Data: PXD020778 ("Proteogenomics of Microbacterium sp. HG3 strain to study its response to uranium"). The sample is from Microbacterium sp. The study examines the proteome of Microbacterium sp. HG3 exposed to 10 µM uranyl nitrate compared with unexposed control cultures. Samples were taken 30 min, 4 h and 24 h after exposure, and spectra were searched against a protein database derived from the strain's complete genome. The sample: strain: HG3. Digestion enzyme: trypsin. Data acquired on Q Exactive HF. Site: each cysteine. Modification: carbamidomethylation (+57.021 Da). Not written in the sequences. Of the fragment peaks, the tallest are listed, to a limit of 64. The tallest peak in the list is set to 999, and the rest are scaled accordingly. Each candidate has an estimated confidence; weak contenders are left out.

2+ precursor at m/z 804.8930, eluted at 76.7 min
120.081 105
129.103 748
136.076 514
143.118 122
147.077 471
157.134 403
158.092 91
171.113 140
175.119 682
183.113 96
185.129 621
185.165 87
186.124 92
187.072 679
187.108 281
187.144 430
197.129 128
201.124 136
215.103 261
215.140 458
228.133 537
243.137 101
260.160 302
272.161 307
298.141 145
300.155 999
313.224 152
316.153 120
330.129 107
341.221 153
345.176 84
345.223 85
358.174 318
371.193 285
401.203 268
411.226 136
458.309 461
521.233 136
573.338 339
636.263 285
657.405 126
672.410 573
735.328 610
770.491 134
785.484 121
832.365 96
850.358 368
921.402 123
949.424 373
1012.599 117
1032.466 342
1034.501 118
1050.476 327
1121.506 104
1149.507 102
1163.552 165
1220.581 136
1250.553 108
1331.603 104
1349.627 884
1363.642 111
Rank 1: GGKDYDVDVTLGELAG [confident, 99%]
Molecular formula: C69H109N17O27; Matched intensity: 44%; Cleavages seen: 11 of 15; Measured neutral mass: 1607.771 Da
Annotated peaks: y2+ 147.077, y3+ 260.160, b4+ 358.174, b5+ 521.233, b6+ 636.263, b7+ 735.328, b8+ 850.358, b9+ 949.424, b10+ 1050.476, b11+ 1163.552, b12+ 1220.581, b13+ 1349.627, y4-H2O+ 371.193, b10-H2O+ 1032.466, b13-H2O+ 1331.603, TLG internal 272.161, DVT-H2O internal 298.141, LGE internal 300.155, DVT internal 316.153, DVD internal 330.129, TLGE internal 401.203, imm Y 136.076